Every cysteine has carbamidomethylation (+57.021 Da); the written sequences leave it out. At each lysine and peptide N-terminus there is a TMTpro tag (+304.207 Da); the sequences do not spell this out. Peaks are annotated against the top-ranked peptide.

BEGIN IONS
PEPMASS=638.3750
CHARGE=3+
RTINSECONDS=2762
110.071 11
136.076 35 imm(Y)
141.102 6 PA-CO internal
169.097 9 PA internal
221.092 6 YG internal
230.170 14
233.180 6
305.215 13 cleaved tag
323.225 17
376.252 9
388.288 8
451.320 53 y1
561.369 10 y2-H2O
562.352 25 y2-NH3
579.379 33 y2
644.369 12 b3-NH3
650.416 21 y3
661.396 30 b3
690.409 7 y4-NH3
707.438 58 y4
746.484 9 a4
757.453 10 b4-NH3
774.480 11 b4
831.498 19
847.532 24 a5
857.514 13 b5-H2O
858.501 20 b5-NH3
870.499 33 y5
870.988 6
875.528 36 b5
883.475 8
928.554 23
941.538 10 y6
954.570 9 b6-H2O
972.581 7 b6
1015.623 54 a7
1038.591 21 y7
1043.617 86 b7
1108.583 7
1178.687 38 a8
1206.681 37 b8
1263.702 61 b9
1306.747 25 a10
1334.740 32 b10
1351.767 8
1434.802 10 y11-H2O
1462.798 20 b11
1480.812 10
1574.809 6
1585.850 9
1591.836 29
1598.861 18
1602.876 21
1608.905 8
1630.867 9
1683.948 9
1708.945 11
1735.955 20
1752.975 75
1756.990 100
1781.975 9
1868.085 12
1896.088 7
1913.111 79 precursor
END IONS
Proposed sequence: RAEITPAYGAQK, high, 99%
Modifications: only the fixed ones
Precursor error: +0.2 ppm
Backbone bonds with an ion: 9 of 11
Protein: Growth hormone-inducible transmembrane protein (Ghitm, Q5XIA8)
Position in protein: 302-313
Organism: Rattus norvegicus
Measured neutral mass: 1912.103 Da
Order not fixed by the main ion series: R1-E3

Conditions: The sample material stems from Rattus norvegicus. Experimental condition: material: hippocampus; time: young adult (8 weeks old at start); tmt mix: ethanol gavage and water gavage rats; fraction: 5. Digestion enzyme: trypsin. The experiment used Q Exactive HF as its mass spectrometer.